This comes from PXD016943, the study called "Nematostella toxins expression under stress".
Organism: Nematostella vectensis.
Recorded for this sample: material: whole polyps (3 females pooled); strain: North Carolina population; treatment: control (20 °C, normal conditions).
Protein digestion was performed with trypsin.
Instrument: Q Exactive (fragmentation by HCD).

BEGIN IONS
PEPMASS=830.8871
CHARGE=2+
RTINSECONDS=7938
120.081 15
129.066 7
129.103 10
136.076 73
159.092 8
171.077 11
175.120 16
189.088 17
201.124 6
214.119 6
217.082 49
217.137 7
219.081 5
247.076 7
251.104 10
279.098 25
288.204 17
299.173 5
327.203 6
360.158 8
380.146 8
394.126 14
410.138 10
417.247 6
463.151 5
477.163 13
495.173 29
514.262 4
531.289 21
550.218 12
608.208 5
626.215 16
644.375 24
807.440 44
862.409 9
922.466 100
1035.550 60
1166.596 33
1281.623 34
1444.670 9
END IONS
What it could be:
1) TDYDMIDYLNELR (secure, 99%)
Theoretical neutral mass: 1659.7450 Da
Source protein: Importin N-terminal domain-containing protein (NEMVEDRAFT_v1g182805, A7RWP4)
Residues: 750-762
Measured neutral mass: 1659.760 Da
Stretches of unproven order: T1-D2
Ions assigned: imm Y (136.076), y1 (175.120), a2 (189.088), b2 (217.082), int DM-CO (219.081), int DM (247.076), int DY-CO (251.104), int DY (279.098), y2 (288.204), int DMI (360.158), b3 (380.146), int DYD (394.126), int YDM (410.138), y3 (417.247), b4-H2O (477.163), b4 (495.173), y4-NH3 (514.262), y4 (531.289), b5-H2O (608.208), b5 (626.215), y5 (644.375), y6 (807.440), y7 (922.466), y8 (1035.550), y9 (1166.596), y10 (1281.623), y11 (1444.670)